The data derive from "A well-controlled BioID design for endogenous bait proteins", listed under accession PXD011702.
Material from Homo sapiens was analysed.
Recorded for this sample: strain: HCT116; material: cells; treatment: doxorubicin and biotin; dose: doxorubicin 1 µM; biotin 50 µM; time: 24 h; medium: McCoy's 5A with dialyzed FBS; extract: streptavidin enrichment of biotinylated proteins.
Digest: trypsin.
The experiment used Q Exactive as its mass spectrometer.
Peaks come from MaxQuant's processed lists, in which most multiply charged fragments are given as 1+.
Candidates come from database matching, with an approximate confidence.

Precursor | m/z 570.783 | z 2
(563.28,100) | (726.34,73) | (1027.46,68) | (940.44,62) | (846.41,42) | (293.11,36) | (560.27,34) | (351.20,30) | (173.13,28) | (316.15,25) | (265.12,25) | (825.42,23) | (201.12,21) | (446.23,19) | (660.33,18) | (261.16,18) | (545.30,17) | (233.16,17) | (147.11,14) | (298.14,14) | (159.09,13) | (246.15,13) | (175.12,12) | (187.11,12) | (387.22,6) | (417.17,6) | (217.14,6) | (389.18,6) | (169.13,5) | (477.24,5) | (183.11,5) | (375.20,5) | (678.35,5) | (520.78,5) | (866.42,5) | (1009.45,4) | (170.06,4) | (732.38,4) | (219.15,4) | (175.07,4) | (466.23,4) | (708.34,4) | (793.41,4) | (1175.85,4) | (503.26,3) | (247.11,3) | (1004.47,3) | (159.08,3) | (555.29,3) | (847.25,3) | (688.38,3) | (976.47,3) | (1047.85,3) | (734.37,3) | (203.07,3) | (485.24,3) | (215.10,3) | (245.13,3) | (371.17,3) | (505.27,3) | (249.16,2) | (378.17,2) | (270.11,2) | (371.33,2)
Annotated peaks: 147.11 [y1], 173.13 [a2], 175.07 [int(SD-CO)], 183.11 [b2-H2O], 187.11 [int(DV-CO)], 201.12 [b2], 203.07 [int(SD)], 215.10 [int(DV)], 270.11 [int(PDG)], 298.14 [b3-H2O], 316.15 [b3], 351.20 [y3], 417.17 [int(PDGF)], 466.23 [y4], 560.27 [b5-H2O], 563.28 [y5], 726.34 [y6], 940.44 [y8], 1009.45 [y9-H2O], 1027.46 [y9]
Peptide call: LSDVYPDGFK [confident]
Intensity explained: 58% | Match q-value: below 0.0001 | Species: Homo sapiens | Measured neutral mass: 1139.551 Da | Specificity: one end was not made by the enzyme | Residues the ladder does not order: G8-F9